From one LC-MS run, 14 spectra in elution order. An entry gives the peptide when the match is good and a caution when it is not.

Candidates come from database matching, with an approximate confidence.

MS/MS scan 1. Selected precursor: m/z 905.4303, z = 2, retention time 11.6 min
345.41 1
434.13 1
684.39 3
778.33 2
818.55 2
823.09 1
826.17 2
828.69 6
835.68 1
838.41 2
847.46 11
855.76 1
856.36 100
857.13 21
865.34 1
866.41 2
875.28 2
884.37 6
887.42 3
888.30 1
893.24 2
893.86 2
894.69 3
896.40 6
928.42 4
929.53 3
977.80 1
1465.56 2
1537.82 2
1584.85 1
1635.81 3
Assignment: (tmt)-DK(tmt)GS(ph)PHSEGSDR
Match confidence: high, 90%
Matched peaks: 434.13 -> y4 | 828.69 -> b4-H3PO4 | 856.36 -> parent-H3PO4(2+) | 866.41 -> y8-H2O | 884.37 -> y8 | 896.40 -> parent-H2O(2+) | 1465.56 -> y11 | 1537.82 -> b11-H3PO4 | 1635.81 -> b11

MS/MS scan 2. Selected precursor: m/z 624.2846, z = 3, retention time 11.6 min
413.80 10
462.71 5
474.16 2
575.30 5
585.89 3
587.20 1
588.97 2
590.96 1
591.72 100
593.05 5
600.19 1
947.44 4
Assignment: (tmt)-GAYSSHDPQGS(ph)RGSR
Match confidence: low, 45%
Other contenders: (tmt)-GAYSSHDPQGSRGS(ph)R, low, 45%
The doubt is over which residue is modified.
Matched peaks under the best match: 413.80 -> y8-H3PO4(2+) | 462.71 -> y8(2+) | 474.16 -> b7(2+) | 588.97 -> y10(2+) | 591.72 -> parent-H3PO4(3+) | 947.44 -> b7

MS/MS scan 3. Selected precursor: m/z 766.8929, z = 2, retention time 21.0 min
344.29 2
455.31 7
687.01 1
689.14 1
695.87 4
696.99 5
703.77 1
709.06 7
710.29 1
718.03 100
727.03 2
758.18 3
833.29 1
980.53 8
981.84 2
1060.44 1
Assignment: (tmt)-RS(ph)PPPSPTTQR
Match confidence: moderate, 80%
Other contenders: (tmt)-RSPPPS(ph)PTTQR, very low, 5%
The doubt is over which residue is modified.
Matched peaks under the best match: 455.31 -> b2-H3PO4 | 718.03 -> parent-H3PO4(2+) | 758.18 -> parent-H2O(2+) | 980.53 -> y9

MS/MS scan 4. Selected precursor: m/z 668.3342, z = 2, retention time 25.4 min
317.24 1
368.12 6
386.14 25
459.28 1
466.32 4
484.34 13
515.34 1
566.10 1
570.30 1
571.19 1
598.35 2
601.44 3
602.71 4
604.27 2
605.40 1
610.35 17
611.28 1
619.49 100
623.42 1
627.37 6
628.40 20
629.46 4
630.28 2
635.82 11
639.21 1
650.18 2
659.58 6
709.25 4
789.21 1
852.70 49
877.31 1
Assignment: (tmt)-SS(ph)PQPAAAAAR
Match confidence: moderate, 80%
Other contenders: (tmt)-S(ph)SPQPAAAAAR, very low, 10%
The doubt is over which residue is modified.
Matched peaks under the best match: 386.14 -> b2-H3PO4 | 466.32 -> b2-H2O | 484.34 -> b2 | 610.35 -> y7-NH3 | 611.28 -> b4-H3PO4 | 619.49 -> parent-H3PO4(2+) | 627.37 -> y7 | 659.58 -> parent-H2O(2+) | 709.25 -> b4 | 852.70 -> y9

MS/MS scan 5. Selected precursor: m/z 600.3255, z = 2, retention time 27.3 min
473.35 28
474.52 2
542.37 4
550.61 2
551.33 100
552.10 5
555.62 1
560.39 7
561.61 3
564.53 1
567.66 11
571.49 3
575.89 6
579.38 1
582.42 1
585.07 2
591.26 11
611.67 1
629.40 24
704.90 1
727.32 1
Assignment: (tmt)-GTTAS(ph)PK(tmt)
Match confidence: moderate, 65%
Other contenders: (tmt)-GTT(ph)ASPK(tmt), very low, 10%; (tmt)-GT(ph)TASPK(tmt), very low, 10%
The doubt is over which residue is modified.
Matched peaks under the best match: 473.35 -> y2 | 474.52 -> y2+i | 551.33 -> parent-H3PO4(2+) | 560.39 -> b4 | 591.26 -> parent-H2O(2+) | 629.40 -> b5-H3PO4

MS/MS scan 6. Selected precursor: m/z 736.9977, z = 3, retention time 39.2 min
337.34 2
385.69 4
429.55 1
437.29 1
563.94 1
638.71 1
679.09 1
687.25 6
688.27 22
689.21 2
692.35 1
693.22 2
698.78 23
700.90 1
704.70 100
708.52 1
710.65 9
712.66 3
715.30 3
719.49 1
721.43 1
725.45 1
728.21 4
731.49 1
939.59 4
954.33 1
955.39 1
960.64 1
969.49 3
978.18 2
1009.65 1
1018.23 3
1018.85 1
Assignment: (tmt)-K(tmt)NS(ph)SGNENEEEYDR
Match confidence: moderate, 75%
Other contenders: (tmt)-K(tmt)NSS(ph)GNENEEEYDR, very low, 25%
The doubt is over which residue is modified.
Matched peaks under the best match: 385.69 -> b3-H3PO4(2+) | 704.70 -> parent-H3PO4(3+) | 1018.23 -> b13(2+)

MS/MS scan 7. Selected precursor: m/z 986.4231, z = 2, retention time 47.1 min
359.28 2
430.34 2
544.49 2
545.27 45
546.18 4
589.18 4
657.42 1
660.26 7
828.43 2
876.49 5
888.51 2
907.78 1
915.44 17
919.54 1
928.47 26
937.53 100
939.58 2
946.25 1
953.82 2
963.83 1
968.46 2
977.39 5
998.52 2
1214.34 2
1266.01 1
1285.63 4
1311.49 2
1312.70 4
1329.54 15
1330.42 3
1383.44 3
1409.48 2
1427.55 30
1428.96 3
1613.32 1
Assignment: (tmt)-EADPGET(ph)SSEAPSETR
Match confidence: moderate, 65%
Other contenders: (tmt)-EADPGETS(ph)SEAPSETR, very low, 30%
The doubt is over which residue is modified.
Matched peaks under the best match: 359.28 -> b1 | 430.34 -> b2 | 545.27 -> b3 | 546.18 -> b3+i | 589.18 -> y5 | 660.26 -> y6 | 828.43 -> b6 | 876.49 -> y8 | 937.53 -> parent-H3PO4(2+) | 977.39 -> parent-H2O(2+) | 998.52 -> b8-H3PO4 | 1285.63 -> b11-H3PO4 | 1329.54 -> y13-H3PO4 | 1383.44 -> b11 | 1409.48 -> y13-H2O | 1427.55 -> y13

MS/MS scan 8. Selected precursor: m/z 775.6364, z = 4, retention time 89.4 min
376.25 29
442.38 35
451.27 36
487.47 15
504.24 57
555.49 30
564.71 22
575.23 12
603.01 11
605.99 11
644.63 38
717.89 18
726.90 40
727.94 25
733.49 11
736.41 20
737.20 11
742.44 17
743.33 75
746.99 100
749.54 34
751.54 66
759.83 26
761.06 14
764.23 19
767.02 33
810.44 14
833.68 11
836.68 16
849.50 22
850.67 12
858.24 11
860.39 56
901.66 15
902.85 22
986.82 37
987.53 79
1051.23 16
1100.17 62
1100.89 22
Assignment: (tmt)-TSNSVEK(tmt)T(ph)PS(ph)PPEPEPAGTAQK(tmt)
Match confidence: low, 45%
Other contenders: (tmt)-TSNS(ph)VEK(tmt)TPS(ph)PPEPEPAGTAQK(tmt), very low, 15%; (tmt)-TS(ph)NSVEK(tmt)TPS(ph)PPEPEPAGTAQK(tmt), very low, 15%; anything else, very low, 25%
The doubt is over which residue is modified.
Matched peaks under the best match: 376.25 -> y1 | 451.27 -> y7(2+) | 504.24 -> y2 | 575.23 -> y3 | 603.01 -> b7(2+) | 644.63 -> b8-H3PO4(2+) | 733.49 -> y5 | 751.54 -> parent-H3PO4(4+) | 858.24 -> y14(2+) | 901.66 -> y7 | 986.82 -> b13(2+) or b14-H3PO4(2+) | 1051.23 -> b15-H3PO4(2+) | 1100.17 -> b15(2+)

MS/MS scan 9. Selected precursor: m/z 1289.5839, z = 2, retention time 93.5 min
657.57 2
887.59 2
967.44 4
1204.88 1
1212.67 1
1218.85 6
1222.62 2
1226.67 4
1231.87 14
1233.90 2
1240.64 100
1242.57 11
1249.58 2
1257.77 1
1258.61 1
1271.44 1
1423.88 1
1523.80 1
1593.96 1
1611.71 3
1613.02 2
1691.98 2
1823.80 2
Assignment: (tmt)-TTRS(ph)PDTSAYC(cam)YETMEK(tmt)
Match confidence: moderate, 70%
Other contenders: (tmt)-TT(ph)RSPDTSAYC(cam)YETMEK(tmt), very low, 10%; (tmt)-T(ph)TRSPDTSAYC(cam)YETMEK(tmt), very low, 10%; anything else, very low, 10%
The doubt is over which residue is modified.
Matched peaks under the best match: 657.57 -> b4-H3PO4 | 967.44 -> b6 | 1226.67 -> b9 | 1240.64 -> parent-H3PO4(2+) | 1611.71 -> y11

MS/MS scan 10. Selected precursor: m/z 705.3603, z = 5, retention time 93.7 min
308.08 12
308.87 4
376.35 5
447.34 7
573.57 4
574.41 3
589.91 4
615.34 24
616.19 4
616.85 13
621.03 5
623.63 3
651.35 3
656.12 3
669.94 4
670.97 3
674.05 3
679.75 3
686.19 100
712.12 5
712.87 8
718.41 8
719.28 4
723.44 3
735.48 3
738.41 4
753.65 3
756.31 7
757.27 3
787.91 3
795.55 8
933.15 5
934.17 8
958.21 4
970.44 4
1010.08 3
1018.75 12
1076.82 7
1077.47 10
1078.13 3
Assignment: (tmt)-SAT(ph)PATDGRATPATEESTVPATQSSALPAAK(tmt)
Match confidence: low, 40%
Other contenders: (tmt)-SATPATDGRAT(ph)PATEESTVPATQSSALPAAK(tmt), very low, 25%; (tmt)-S(ph)ATPATDGRATPATEESTVPATQSSALPAAK(tmt), very low, 10%; (tmt)-SATPAT(ph)DGRATPATEESTVPATQSSALPAAK(tmt), very low, 10%
The doubt is over which residue is modified.
Matched peaks under the best match: 308.08 -> y4(2+) | 376.35 -> y1 | 447.34 -> y2 | 615.34 -> y4 | 616.19 -> y4+i | 621.03 -> b11-H3PO4(2+) | 686.19 -> parent-H3PO4(5+) | 735.48 -> y13(2+) | 1018.75 -> b18-H2O(2+) | 1077.47 -> b19(2+)

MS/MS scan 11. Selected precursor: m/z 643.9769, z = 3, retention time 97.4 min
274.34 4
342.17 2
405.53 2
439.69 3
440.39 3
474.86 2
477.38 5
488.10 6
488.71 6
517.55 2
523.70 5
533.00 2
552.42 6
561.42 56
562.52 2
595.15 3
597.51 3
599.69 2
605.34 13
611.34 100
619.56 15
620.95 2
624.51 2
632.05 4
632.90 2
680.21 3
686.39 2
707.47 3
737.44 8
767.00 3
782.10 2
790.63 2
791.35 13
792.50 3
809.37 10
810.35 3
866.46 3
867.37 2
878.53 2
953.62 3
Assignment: (tmt)-TLS(ph)PTPSAEGYQDVR
Match confidence: high, 85%
Other contenders: (tmt)-T(ph)LSPTPSAEGYQDVR, very low, 5%
The doubt is over which residue is modified.
Matched peaks under the best match: 274.34 -> y2 | 561.42 -> y10(2+) | 597.51 -> b9(2+) | 707.47 -> b11(2+) | 737.44 -> y6 | 791.35 -> b5-H2O or y14-H2O(2+) | 809.37 -> b5 | 810.35 -> b5+i | 866.46 -> y7 | 867.37 -> y7+i

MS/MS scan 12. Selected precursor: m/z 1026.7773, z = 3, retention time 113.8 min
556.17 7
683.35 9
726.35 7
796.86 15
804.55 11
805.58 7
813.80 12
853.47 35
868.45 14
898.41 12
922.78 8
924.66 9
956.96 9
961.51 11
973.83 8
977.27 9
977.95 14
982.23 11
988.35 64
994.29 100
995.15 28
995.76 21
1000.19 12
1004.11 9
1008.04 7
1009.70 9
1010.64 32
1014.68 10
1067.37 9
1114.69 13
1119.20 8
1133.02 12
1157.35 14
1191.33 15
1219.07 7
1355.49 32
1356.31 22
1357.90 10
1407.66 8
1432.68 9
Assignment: unassigned

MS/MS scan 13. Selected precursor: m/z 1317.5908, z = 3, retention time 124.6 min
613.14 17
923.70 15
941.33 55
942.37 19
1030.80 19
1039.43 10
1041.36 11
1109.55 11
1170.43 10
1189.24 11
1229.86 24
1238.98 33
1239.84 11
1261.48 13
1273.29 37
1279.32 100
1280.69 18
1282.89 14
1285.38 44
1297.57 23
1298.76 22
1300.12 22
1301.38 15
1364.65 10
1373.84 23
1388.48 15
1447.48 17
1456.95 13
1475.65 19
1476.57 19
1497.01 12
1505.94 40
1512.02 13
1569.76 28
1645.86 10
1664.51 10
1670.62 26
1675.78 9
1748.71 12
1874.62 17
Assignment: (tmt)-GEHSSTLPASTPSYTSGTSPTSLSSLEEDSDSS(ph)PSR
Match confidence: low, 50%
Other contenders: (tmt)-GEHSSTLPASTPSYTSGTSPTSLSSLEEDSDSSPS(ph)R, very low, 15%; (tmt)-GEHSSTLPASTPSYTSGTSPTSLSSLEEDSDS(ph)SPSR, very low, 10%; (tmt)-GEHSSTLPASTPSYTSGTSPTSLSSLEEDS(ph)DSSPSR, very low, 10%; anything else, very low, 15%
The doubt is over which residue is modified.
Matched peaks under the best match: 613.14 -> y5 | 941.33 -> b7 | 942.37 -> b7+i | 1039.43 -> b19(2+) | 1041.36 -> y9-H2O | 1109.55 -> b9 | 1238.98 -> b23(2+) | 1273.29 -> b24-H2O(2+) | 1279.32 -> y24(2+) | 1285.38 -> parent-H3PO4(3+) | 1297.57 -> b11 | 1298.76 -> b11+i | 1301.38 -> y11 | 1388.48 -> y12 | 1456.95 -> y28(2+) | 1475.65 -> y13 | 1476.57 -> y13+i | 1497.01 -> y29-NH3(2+) or y29-H2O(2+) | 1505.94 -> y29(2+) | 1675.78 -> y15

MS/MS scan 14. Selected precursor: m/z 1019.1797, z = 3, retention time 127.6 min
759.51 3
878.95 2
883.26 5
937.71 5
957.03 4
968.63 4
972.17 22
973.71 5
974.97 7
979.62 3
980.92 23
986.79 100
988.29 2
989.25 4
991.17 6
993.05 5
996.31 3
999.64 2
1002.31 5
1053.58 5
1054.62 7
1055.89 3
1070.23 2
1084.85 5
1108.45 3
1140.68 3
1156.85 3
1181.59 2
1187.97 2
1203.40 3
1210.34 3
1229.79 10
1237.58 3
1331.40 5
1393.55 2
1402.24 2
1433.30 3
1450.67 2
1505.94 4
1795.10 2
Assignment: (tmt)-TTS(ph)FAESC(cam)K(tmt)PVQQPSAFGSMK(tmt)
Match confidence: very low, 30%
Other contenders: (tmt)-TTSFAES(ph)C(cam)K(tmt)PVQQPSAFGSMK(tmt), very low, 25%; (tmt)-TT(ph)SFAESC(cam)K(tmt)PVQQPSAFGSMK(tmt), very low, 15%; (tmt)-T(ph)TSFAESC(cam)K(tmt)PVQQPSAFGSMK(tmt), very low, 15%
The doubt is over which residue is modified.
Matched peaks under the best match: 986.79 -> parent-H3PO4(3+) | 1053.58 -> y8 | 1055.89 -> y15(2+) | 1181.59 -> y9 | 1505.94 -> y12

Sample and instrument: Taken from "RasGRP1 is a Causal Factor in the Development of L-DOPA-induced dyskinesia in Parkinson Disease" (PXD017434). Taxonomy: Mus musculus. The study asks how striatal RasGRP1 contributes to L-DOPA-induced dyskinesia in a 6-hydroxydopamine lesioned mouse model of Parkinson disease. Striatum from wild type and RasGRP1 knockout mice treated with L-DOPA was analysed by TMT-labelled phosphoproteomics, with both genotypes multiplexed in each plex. Sample details: material: striatum; treatment: L-DOPA; extract: phosphopeptide enrichment (Fe-NTA). Protease: trypsin. Instrument and fragmentation method: Orbitrap Fusion, CID. Fragments were measured at unit resolution, so match them within 0.5 m/z.